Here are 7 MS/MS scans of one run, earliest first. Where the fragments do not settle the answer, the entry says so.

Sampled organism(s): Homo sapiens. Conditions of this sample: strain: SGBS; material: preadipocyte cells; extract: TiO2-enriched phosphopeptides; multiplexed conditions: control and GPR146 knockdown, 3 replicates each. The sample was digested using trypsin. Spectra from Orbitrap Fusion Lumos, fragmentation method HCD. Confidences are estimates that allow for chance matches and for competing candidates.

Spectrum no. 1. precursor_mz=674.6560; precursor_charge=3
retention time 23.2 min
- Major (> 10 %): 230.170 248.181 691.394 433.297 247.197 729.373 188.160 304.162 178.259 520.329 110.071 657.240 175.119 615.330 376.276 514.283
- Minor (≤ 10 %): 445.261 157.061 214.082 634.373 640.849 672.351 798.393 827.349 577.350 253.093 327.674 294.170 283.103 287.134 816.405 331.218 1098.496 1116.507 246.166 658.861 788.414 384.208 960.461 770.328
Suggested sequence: (tmt)-TNS(ph)TGGSSGSSVGGGSGK(tmt) [90%] / (tmt)-TNST(ph)GGSSGSSVGGGSGK(tmt) [10%]
Fragment assignments for the first candidate: [(376.28, "y1"), (433.30, "y2"), (520.33, "y3"), (577.35, "y4"), (634.37, "y5"), (691.39, "y6"), (331.22, "b1"), (445.26, "b2"), (770.33, "b5"), (827.35, "b6"), (514.28, "b3-H3PO4"), (615.33, "b4-H3PO4"), (672.35, "b5-H3PO4"), (729.37, "b6-H3PO4"), (816.41, "b7-H3PO4"), (960.46, "b9-H3PO4"), (230.17, "whole tag")]

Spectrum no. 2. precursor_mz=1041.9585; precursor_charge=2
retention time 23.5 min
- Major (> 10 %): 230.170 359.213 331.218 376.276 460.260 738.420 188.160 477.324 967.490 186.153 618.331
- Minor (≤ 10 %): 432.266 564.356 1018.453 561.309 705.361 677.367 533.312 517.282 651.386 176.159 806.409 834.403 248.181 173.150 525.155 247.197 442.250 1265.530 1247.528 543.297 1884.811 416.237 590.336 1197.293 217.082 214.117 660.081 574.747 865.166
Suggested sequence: (tmt)-ETTGSES(ph)DGGDSSSTK(tmt) [99%]
Fragment assignments: [(376.28, "y1"), (477.32, "y2"), (564.36, "y3"), (651.39, "y4"), (738.42, "y5"), (967.49, "y8"), (359.21, "b1"), (460.26, "b2"), (561.31, "b3"), (618.33, "b4"), (705.36, "b5"), (834.40, "b6"), (442.25, "b2-H2O"), (543.30, "b3-H2O"), (1018.45, "b8-H3PO4"), (1247.53, "b11-H3PO4"), (331.22, "a1"), (432.27, "a2"), (533.31, "a3"), (590.34, "a4"), (677.37, "a5"), (806.41, "a6"), (217.08, "int SE"), (230.17, "whole tag")]

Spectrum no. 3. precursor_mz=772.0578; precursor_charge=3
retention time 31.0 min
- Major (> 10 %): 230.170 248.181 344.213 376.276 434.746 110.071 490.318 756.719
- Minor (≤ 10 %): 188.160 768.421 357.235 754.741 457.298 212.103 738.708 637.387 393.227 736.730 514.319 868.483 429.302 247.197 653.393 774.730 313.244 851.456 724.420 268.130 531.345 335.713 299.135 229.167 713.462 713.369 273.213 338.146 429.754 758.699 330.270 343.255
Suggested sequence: (tmt)-NIGRDT(ph)PTSAGPNSFNK(tmt) [98%]
Fragment assignments: [(376.28, "y1"), (490.32, "y2"), (637.39, "y3"), (724.42, "y4"), (344.21, "b1"), (457.30, "b2"), (514.32, "b3"), (335.71, "b4 2+"), (393.23, "b5 2+"), (653.39, "b4-NH3"), (768.42, "b5-NH3"), (868.48, "b6-H3PO4"), (434.75, "b6-H3PO4 2+"), (429.30, "a2"), (299.14, "int PNS"), (230.17, "whole tag")]

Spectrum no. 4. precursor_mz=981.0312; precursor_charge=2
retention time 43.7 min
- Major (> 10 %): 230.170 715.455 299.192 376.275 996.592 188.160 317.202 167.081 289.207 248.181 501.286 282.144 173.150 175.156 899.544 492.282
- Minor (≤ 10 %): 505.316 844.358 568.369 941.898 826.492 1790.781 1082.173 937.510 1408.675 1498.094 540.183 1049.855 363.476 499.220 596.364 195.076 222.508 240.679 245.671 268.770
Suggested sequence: (tmt)-SPSLS(ph)PSPPSPLEK(tmt) [65%] / (tmt)-SPSLSPS(ph)PPSPLEK(tmt) [20%]
Fragment assignments for the first candidate: [(376.28, "y1"), (505.32, "y2"), (715.46, "y4"), (899.54, "y6"), (996.59, "y7"), (317.20, "b1"), (501.29, "b3"), (596.36, "b4-H2O"), (289.21, "a1"), (282.14, "int PSP"), (492.28, "int PPSPL"), (230.17, "whole tag")]

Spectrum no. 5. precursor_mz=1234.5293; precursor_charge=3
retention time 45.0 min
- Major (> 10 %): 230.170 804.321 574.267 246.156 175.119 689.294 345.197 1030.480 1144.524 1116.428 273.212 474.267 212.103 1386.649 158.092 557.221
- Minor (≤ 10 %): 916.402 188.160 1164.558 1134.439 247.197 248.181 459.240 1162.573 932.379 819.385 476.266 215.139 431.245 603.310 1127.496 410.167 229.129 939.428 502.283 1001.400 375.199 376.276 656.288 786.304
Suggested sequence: (tmt)-DNDDDQSDK(tmt)GT(ph)Y(ph)TIELENPNSEEVEAR [30%] / (tmt)-DNDDDQSDK(tmt)GTY(ph)T(ph)IELENPNSEEVEAR [30%] / (tmt)-DNDDDQSDK(tmt)GT(ph)YT(ph)IELENPNSEEVEAR [20%] / (tmt)-DNDDDQS(ph)DK(tmt)GTY(ph)TIELENPNSEEVEAR [5%]
Fragment assignments for the first candidate: [(175.12, "y1"), (246.16, "y2"), (375.20, "y3"), (474.27, "y4"), (603.31, "y5"), (819.39, "y7"), (1030.48, "y9"), (1144.52, "y10"), (1386.65, "y12"), (345.20, "b1"), (459.24, "b2"), (574.27, "b3"), (689.29, "b4"), (804.32, "b5"), (932.38, "b6"), (1134.44, "b8"), (158.09, "y1-NH3"), (229.13, "y2-NH3"), (916.40, "y8-NH3"), (1127.50, "y10-NH3"), (786.30, "b5-H2O"), (1001.40, "b7-H2O"), (1116.43, "b8-H2O"), (431.25, "a2"), (212.10, "int NP"), (215.14, "int TI"), (557.22, "int PNSEE"), (656.29, "int PNSEEV"), (230.17, "whole tag")]

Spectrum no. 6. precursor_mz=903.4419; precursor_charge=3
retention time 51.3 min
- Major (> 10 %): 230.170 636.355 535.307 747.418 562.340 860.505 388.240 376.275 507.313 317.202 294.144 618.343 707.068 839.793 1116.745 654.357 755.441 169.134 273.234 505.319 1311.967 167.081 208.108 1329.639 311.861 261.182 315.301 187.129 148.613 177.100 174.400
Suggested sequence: (tmt)-SAFTPAT(ph)ATGSS(ph)PSPVLGQGEK(tmt) [20%] / (tmt)-SAFTPAT(ph)ATGSSPS(ph)PVLGQGEK(tmt) [15%] / (tmt)-SAFTPATATGSS(ph)PS(ph)PVLGQGEK(tmt) [15%] / (tmt)-SAFTPATAT(ph)GSS(ph)PSPVLGQGEK(tmt) [5%]
Fragment assignments for the first candidate: [(376.28, "y1"), (505.32, "y2"), (562.34, "y3"), (747.42, "y5"), (860.51, "y6"), (317.20, "b1"), (388.24, "b2"), (535.31, "b3"), (636.36, "b4"), (618.34, "b4-H2O"), (507.31, "a3"), (230.17, "whole tag")]

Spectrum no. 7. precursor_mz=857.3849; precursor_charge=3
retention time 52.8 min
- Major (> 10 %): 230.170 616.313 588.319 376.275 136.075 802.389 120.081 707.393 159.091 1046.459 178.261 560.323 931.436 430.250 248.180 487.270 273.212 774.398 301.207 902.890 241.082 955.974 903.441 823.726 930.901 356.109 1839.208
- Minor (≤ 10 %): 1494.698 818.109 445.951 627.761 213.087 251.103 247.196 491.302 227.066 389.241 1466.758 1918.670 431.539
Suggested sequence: (tmt)-AEGEWEDQEALDYFS(ph)DK(tmt) [99%]
Fragment assignments: [(376.28, "y1"), (491.30, "y2"), (301.21, "b1"), (430.25, "b2"), (487.27, "b3"), (616.31, "b4"), (802.39, "b5"), (931.44, "b6"), (1046.46, "b7"), (560.32, "y3-H3PO4"), (707.39, "y4-H3PO4"), (273.21, "a1"), (588.32, "a4"), (774.40, "a5"), (903.44, "a6"), (120.08, "imm F"), (136.08, "imm Y"), (159.09, "imm W"), (230.17, "whole tag")]